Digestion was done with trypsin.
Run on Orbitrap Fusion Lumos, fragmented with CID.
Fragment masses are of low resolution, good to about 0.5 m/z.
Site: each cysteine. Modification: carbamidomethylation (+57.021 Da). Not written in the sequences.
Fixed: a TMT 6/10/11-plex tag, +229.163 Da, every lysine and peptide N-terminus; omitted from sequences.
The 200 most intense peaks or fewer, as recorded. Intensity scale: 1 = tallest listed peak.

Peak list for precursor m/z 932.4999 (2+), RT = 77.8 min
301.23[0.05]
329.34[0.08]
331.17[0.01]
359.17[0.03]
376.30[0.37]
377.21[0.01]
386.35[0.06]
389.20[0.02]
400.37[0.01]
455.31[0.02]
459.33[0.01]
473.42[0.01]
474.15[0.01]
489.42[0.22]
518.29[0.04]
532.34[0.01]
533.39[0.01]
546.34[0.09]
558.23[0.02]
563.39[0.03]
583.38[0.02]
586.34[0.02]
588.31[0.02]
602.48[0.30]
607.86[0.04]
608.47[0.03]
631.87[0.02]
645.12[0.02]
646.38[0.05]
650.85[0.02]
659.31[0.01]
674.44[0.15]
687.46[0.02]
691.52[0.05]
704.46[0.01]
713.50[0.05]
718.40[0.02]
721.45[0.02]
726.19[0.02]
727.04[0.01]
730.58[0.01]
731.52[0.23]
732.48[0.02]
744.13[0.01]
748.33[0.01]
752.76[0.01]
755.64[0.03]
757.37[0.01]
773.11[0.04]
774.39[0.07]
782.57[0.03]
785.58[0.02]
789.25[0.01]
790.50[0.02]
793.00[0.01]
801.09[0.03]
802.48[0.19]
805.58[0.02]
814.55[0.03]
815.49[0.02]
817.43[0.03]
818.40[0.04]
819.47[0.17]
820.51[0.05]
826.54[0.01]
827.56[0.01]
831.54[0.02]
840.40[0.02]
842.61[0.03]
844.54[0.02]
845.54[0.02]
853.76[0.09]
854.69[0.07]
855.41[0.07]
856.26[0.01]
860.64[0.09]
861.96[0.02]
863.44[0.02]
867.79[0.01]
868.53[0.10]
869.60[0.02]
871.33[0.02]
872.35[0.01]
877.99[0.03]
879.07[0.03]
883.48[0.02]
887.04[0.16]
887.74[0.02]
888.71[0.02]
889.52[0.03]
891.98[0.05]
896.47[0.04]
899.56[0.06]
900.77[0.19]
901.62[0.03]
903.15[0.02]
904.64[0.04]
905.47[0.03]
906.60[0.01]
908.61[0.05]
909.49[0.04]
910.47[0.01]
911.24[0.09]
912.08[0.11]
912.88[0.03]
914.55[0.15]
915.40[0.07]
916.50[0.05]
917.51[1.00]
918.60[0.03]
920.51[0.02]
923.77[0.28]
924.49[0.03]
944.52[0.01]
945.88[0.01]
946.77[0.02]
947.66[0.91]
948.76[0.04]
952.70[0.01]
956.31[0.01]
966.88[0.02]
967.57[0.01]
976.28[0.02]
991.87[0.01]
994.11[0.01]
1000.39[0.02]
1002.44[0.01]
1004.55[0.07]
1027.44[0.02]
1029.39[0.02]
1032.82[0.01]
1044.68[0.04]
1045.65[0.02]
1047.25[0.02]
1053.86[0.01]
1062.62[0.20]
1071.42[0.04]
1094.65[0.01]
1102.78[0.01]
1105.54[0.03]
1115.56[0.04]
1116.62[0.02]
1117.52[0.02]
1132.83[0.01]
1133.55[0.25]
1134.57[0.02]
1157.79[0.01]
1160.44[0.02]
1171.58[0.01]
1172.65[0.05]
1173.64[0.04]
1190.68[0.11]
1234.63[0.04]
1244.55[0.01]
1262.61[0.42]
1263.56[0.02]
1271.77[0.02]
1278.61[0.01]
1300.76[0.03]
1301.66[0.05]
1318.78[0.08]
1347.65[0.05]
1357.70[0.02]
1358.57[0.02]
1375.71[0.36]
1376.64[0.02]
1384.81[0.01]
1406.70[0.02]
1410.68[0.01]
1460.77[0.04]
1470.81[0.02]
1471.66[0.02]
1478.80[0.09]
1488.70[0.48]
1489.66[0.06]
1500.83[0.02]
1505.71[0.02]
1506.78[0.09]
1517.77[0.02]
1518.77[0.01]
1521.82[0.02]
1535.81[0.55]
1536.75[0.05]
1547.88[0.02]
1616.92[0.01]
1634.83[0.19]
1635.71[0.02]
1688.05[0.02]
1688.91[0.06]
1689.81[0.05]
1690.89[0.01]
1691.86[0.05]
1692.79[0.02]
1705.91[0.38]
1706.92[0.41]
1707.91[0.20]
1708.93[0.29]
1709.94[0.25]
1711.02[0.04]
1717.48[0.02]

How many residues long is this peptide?
The peptide is 12 residues long.

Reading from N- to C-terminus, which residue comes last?
Lysine, written K.

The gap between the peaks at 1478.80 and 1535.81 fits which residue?
Gap: 57.01 | Match: glycine (G) | Residue mass: 57.02

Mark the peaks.
y1 at 376.30, y2 at 489.42, y3 at 602.48, y4 at 731.52, y5 at 860.64, y6 at 947.66, y7 at 1062.62, y8 at 1190.68, y9 at 1318.78, y10 at 1478.80, y11 at 1535.81, b1 at 329.34, b2 at 386.35, b3 at 546.34, b4 at 674.44, b5 at 802.48, b6 at 917.51, b7 at 1004.55, b8 at 1133.55, b9 at 1262.61, b10 at 1375.71, b11 at 1488.70, y4-18 at 713.50, y5-18 at 842.61, y7-18 at 1044.68, y8-18 at 1172.65, y9-18 at 1300.76, b5-17 at 785.58, b6-18 at 899.56, b8-18 at 1115.56, b10-18 at 1357.70, b11-18 at 1470.81, b11-17 at 1471.66, a1 at 301.23, a3 at 518.29, a4 at 646.38, a5 at 774.39, a6 at 889.52, a8 at 1105.54, a9 at 1234.63, a10 at 1347.65, parent-18(2+) at 923.77, y1 iso1 at 377.21, y4 iso1 at 732.48, b6 iso1 at 918.60, y6 iso1 at 948.76, b8 iso1 at 1134.57, b9 iso1 at 1263.56, b10-18 iso1 at 1358.57, b10 iso1 at 1376.64, b11 iso1 at 1489.66, y11 iso1 at 1536.75

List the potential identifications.
VGCQQDSEELLK (confidence 99%)

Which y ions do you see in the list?
y1, y2, y3, y4, y5, y6, y7, y8, y9, y10 and y11.

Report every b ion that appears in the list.
b1, b2, b3, b4, b5, b6, b7, b8, b9, b10 and b11.